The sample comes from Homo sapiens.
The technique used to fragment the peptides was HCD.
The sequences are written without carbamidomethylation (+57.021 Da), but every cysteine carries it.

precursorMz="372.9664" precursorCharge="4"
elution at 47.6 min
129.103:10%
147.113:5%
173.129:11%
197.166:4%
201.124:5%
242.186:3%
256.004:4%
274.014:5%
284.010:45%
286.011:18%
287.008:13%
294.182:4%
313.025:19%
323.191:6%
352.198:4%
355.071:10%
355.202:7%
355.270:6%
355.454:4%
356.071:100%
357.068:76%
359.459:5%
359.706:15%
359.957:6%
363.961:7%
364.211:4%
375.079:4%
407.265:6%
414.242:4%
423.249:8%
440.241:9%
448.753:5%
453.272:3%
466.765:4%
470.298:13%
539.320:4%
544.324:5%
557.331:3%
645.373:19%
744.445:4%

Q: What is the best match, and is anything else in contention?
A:
1. KLLDSSTVTHLFK - 99%

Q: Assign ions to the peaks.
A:
129.10: y1-H2O
147.11: y1
242.19: b2
294.18: y2
323.19: y5²⁺
352.20: int. THL
355.27: b3
364.21: y6-NH3²⁺
407.27: y3
414.24: y7-H2O²⁺
423.25: y7²⁺
453.27: b4-NH3
466.77: y8²⁺
470.30: b4
539.32: b5-H2O
544.32: y4
557.33: b5
645.37: y5
744.45: y6

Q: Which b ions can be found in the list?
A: b2, b3, b4 and b5.

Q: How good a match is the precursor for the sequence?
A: The deviation from the calculated m/z of 372.9660 is +1.1 ppm.

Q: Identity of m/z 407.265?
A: The m/z 407.265 peak is y3, meaning the last 3 residues (LFK), charge 1+.

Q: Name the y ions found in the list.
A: y1, y2, y3, y4, y5, y6, y7 and y8.